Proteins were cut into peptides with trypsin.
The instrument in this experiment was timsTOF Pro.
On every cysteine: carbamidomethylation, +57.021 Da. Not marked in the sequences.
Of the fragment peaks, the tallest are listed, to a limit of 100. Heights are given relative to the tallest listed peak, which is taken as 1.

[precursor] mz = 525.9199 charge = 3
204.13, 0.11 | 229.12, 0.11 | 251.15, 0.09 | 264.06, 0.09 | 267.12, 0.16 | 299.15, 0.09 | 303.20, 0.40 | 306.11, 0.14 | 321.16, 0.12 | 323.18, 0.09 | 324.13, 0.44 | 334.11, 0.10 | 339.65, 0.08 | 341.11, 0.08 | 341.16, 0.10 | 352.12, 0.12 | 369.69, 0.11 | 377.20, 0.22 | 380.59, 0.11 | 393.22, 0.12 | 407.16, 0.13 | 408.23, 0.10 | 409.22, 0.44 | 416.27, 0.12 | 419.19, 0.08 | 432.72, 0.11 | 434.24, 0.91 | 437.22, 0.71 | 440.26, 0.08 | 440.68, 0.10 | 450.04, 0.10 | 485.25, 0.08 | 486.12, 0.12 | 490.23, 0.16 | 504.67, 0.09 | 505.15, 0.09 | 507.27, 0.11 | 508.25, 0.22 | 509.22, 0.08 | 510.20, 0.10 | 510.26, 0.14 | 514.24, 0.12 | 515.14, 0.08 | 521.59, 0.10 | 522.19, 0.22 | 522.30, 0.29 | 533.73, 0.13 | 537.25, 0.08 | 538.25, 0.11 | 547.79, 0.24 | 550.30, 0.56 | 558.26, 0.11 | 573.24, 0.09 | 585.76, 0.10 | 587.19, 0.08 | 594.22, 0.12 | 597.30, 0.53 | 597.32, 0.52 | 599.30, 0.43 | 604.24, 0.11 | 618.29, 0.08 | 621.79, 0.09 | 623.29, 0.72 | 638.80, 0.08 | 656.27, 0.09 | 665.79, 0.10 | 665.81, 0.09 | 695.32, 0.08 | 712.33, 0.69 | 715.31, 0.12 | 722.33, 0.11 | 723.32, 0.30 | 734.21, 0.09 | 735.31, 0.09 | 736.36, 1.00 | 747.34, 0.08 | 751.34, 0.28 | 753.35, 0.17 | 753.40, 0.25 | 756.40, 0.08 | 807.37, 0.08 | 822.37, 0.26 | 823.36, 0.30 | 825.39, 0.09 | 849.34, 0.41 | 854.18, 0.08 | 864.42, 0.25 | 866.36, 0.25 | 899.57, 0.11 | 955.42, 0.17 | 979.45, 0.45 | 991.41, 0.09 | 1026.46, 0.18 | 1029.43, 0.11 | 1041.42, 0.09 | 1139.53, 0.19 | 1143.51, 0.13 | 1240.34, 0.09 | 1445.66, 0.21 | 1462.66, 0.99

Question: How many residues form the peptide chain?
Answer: Its length is 14 residues.

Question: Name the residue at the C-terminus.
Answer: It is lysine (K).

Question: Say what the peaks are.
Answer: 204.13: y2, 229.12: b2, 299.15: y5 2+, 303.20: y3, 324.13: internal-DAH, 393.22: internal-AHLA, 407.16: internal-QDY, 409.22: a4, 432.72: b8 2+, 434.24: y4, 437.22: b4, 490.23: b9 2+, 522.30: a5, 550.30: b5, 597.30: y5, 638.80: y11 2+, 665.81: y12-NH3 2+, 712.33: y6, 715.31: b13 2+, 723.32: y13-NH3 2+, 736.36: b7, 822.37: y7-H2O, 823.36: y7-NH3, 864.42: b8, 955.42: y8, 979.45: b9, 1026.46: y9, 1139.53: y10, 1445.66: y13-NH3, 1462.66: y13

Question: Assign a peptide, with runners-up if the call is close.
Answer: LDAHLADQDYMVGK, 99%